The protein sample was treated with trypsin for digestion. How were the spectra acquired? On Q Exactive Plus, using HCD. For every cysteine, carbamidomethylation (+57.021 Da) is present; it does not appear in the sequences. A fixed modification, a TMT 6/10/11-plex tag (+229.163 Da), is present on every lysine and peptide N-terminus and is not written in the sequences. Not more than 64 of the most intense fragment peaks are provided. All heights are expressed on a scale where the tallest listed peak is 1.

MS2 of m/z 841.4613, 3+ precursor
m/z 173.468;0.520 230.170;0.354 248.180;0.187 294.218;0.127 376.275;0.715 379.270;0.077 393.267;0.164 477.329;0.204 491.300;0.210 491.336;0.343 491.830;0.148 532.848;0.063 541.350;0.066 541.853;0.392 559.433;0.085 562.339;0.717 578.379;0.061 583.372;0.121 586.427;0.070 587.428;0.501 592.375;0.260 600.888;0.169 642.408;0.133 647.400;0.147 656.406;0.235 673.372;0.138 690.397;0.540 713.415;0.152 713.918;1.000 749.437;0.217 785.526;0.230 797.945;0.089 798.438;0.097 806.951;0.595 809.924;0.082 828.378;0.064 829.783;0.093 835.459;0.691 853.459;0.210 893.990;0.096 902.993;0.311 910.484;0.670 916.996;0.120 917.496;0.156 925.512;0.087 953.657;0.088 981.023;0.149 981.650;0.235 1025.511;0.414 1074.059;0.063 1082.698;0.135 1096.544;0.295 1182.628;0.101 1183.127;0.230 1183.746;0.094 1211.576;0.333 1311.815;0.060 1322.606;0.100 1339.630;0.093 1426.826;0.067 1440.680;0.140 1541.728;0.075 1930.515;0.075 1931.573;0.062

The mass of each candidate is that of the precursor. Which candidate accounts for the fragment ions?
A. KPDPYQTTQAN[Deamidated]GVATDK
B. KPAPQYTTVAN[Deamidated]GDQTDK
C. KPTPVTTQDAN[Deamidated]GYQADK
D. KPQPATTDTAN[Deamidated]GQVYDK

The peptide is KPTPVTTQDAN[Deamidated]GYQADK (C).

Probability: 0.99
Interpreted peaks: 376.275 y1 | 491.300 y2 | 562.339 y3 | 690.397 y4 | 853.459 y5 | 910.484 y6 | 1025.511 y7 | 1096.544 y8 | 1211.576 y9 | 1339.630 y10 | 1440.680 y11 | 1541.728 y12 | 587.428 b1 | 294.218 b1^2+ | 785.526 b3 | 393.267 b3^2+ | 981.650 b5 | 1082.698 b6 | 541.853 b6^2+ | 1183.746 b7 | 592.375 b7^2+ | 1311.815 b8 | 656.406 b8^2+ | 1426.826 b9 | 713.918 b9^2+ | 749.437 b10^2+ | 806.951 b11^2+ | 835.459 b12^2+ | 916.996 b13^2+ | 981.023 b14^2+ | 1074.059 b16^2+ | 673.372 y4-NH3 | 1322.606 y10-NH3 | 532.848 b6-H2O^2+ | 583.372 b7-H2O^2+ | 647.400 b8-H2O^2+ | 797.945 b11-H2O^2+ | 798.438 b11-NH3^2+ | 559.433 a1 | 953.657 a5 | 230.170 intact tag | 917.496 b13^2+ M+1